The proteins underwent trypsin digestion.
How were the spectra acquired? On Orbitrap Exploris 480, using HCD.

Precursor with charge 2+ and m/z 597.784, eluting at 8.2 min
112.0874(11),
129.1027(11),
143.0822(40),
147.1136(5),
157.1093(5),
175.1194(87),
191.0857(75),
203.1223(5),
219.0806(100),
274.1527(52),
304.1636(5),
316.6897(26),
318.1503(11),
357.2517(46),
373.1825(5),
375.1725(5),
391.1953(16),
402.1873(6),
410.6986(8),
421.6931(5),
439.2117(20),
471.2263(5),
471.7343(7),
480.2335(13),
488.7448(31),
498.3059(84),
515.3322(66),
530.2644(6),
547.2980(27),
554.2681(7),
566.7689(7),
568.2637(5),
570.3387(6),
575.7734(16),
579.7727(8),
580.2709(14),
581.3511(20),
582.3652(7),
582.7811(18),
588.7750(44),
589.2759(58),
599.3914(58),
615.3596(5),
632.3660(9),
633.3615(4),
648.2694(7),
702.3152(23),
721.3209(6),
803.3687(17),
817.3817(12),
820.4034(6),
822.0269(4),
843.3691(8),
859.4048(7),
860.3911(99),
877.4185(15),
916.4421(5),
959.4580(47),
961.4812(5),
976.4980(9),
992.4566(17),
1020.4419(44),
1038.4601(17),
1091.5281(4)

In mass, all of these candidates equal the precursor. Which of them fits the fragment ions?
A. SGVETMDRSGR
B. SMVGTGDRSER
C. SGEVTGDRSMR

Option B, SMVGTGDRSER. How many b and y ions match? 3 for A, 15 for B and 3 for C.

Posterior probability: 99%
Fragment annotation:
175.1194 → y1
304.1636 → y2
391.1953 → y3
547.2980 → y4
820.4034 → y7
410.6986 → y7++
877.4185 → y8
439.2117 → y8++
488.7448 → y9++
554.2681 → y10++
219.0806 → b2
318.1503 → b3
375.1725 → b4
648.2694 → b7
1020.4419 → b10
157.1093 → y1-H2O
373.1825 → y3-H2O
702.3152 → y6-NH3
803.3687 → y7-NH3
402.1873 → y7-NH3++
859.4048 → y8-H2O
860.3911 → y8-NH3
959.4580 → y9-NH3
480.2335 → y9-NH3++
191.0857 → a2
992.4566 → a10
588.7750 → precursor-H2O++
589.2759 → precursor-NH3++
112.0874 → Imm-R-NH3